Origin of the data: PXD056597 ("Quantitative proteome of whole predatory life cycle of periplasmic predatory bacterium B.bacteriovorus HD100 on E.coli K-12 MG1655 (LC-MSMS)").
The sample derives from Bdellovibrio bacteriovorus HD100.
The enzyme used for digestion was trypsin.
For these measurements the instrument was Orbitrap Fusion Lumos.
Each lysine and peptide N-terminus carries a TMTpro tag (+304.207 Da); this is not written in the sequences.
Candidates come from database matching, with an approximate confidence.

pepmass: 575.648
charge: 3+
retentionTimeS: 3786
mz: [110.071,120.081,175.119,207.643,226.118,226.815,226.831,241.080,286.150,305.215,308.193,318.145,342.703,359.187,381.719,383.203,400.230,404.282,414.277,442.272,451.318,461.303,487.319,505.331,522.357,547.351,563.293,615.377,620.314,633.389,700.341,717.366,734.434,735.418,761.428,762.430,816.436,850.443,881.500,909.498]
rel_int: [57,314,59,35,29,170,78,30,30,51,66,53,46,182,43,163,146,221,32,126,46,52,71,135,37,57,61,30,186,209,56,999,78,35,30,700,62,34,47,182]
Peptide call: VTQEFVPGYPQR
Probability: 0.99
Elemental formula: C73[13C]7H122N18[15N]2O22; Calculated monoisotopic mass: 1723.9218 Da; Matched intensity: 81%; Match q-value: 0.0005; Source protein: Uncharacterized protein (Bd2429, Q6MKG4); Taxon: Bdellovibrio bacteriovorus; Stretches of unproven order: P10-Q11
Fragment annotation: 175.119 = y1; 400.230 = y3; 563.293 = y4; 620.314 = y5; 717.366 = y6; 359.187 = y6^2+; 816.436 = y7; 404.282 = b1; 505.331 = b2; 633.389 = b3; 762.430 = b4; 909.498 = b5; 286.150 = y2-NH3; 383.203 = y3-NH3; 700.341 = y6-NH3; 487.319 = b2-H2O; 615.377 = b3-H2O; 734.434 = a4; 881.500 = a5; 226.118 = internal PQ; 318.145 = internal PGY; 120.081 = immonium F; 305.215 = intact tag